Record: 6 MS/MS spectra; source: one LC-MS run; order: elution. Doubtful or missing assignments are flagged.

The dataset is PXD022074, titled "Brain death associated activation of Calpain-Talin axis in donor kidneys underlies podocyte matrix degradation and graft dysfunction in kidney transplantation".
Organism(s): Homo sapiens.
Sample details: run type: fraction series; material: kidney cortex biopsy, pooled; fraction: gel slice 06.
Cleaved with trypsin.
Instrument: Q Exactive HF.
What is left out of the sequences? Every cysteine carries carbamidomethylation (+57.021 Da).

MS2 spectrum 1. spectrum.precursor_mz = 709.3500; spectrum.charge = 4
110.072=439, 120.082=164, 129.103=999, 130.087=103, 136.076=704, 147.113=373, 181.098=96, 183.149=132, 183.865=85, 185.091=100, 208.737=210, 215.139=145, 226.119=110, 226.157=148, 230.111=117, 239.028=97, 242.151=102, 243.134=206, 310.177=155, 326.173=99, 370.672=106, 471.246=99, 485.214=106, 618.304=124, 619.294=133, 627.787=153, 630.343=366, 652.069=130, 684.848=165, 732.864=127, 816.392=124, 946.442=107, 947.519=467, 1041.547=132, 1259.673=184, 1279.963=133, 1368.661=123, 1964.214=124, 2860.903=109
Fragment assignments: 147.113 y1 +K; 310.177 y2 +Y; 816.392 y6; 1041.547 y8 +PK; 1368.661 y11 +PTE; 684.848 y11 2+; 230.111 b2 +TQ; 485.214 b8 2+; 627.787 b11 2+ +PST; 732.864 b13 2+ +PL; 129.103 y1-H2O; 130.087 y1-NH3; 110.072 immonium H; 120.082 immonium F; 136.076 immonium Y
Top hit: TQHETTRDPSTPLPTEPKFDMLYK at M+2, 0.90
Backbone bonds with an ion: 8 of 23
Taxon: Homo sapiens

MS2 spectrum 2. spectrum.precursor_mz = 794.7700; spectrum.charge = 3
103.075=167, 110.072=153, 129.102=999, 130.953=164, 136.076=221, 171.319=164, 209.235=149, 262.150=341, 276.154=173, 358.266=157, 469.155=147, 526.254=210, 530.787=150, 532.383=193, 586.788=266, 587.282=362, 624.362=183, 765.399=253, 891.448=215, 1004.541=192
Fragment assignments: 262.150 y2 +SR; 891.448 y8; 1004.541 y9 +I; 765.399 y14 2+; 624.362 b6-H2O
Top hit: KITGIEPLPGENKILVTSNDSR at M+1, 0.60; else other, 0.40

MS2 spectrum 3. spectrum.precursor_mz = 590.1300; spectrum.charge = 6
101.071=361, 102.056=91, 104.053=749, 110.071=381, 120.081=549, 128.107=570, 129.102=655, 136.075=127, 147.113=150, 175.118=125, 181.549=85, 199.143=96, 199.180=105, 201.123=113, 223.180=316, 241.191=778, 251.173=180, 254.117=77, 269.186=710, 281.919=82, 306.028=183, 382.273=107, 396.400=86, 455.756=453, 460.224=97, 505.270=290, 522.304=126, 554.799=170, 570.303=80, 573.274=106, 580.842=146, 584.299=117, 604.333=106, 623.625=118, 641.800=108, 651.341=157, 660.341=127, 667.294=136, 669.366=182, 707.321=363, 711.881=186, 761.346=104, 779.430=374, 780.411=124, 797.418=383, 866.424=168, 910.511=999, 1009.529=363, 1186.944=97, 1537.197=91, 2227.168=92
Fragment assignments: 175.118 y1 +R; 522.304 y4 +FLS; 651.341 y5 +E; 779.430 y6 +K; 1009.529 y8 +TE; 505.270 y8 2+; 554.799 y9 2+ +V; 604.333 y10 2+ +V; 711.881 y12 2+ +SQ; 667.294 b12-NH3 2+; 101.071 immonium Q; 102.056 immonium E; 104.053 immonium M; 110.071 immonium H; 120.081 immonium F
Top hit: MPSHQGAEQQQQQHHVFISQVVTEKEFLSR at M+2, 0.70; else other, 0.30

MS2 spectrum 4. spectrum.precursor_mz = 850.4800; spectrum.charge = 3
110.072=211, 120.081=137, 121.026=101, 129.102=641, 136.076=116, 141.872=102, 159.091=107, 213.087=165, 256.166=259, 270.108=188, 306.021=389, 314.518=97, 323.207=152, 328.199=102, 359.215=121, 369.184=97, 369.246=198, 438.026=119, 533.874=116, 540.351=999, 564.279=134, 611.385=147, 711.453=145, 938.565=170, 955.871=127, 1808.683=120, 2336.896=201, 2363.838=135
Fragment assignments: 540.351 y5; 611.385 y6 +A; 938.565 y9 +VEV; 256.166 b3 +AAI; 369.246 b4 +L; 129.102 y1-H2O; 323.207 int(PPK); 120.081 immonium F; 159.091 immonium W
Top hit: AAILWKPGAPFSIEEVEVAPPKAK at M+1, 0.60; else other, 0.40

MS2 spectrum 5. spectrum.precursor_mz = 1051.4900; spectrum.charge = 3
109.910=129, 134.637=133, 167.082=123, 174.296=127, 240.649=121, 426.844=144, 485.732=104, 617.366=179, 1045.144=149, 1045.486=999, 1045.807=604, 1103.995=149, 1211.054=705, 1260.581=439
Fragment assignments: 617.366 y5; 1211.054 y20 2+; 1260.581 y21 2+ +V; 1045.144 precursor-H2O 3+; 1045.486 precursor-NH3 3+
Top hit: QMEDKVSQLEMELEEERNNSDLLSER at M+1, 0.55; else other, 0.45

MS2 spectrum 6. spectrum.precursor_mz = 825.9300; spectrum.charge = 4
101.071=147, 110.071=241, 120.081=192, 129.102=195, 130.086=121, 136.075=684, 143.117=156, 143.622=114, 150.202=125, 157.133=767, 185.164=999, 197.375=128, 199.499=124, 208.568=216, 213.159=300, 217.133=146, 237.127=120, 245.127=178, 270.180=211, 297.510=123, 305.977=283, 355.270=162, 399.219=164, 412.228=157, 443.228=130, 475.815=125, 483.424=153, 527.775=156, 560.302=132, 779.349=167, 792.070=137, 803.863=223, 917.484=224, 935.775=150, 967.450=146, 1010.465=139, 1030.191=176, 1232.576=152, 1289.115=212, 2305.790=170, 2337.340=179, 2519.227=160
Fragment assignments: 412.228 y3 +HQK; 917.484 y8; 527.775 y9 2+ +H; 1232.576 y21 2+; 1289.115 y22 2+ +L; 935.775 y24 3+ +DI; 1030.191 y27 3+ +GIL; 213.159 b2 +LV; 270.180 b3 +G; 129.102 y1-H2O; 130.086 y1-NH3; 185.164 a2; 101.071 immonium Q; 110.071 immonium H; 120.081 immonium F
Top hit: LVGILDILDEEN[+0.9840]RLPQPSDQHFTSAVHQK, 0.50; else LVGILDILDEENRLPQPSDQ[+0.9840]HFTSAVHQK, 0.15; else LVGILDILDEENRLPQ[+0.9840]PSDQHFTSAVHQK, 0.10; else other, 0.25
Positional isomers that this scan does not fully resolve.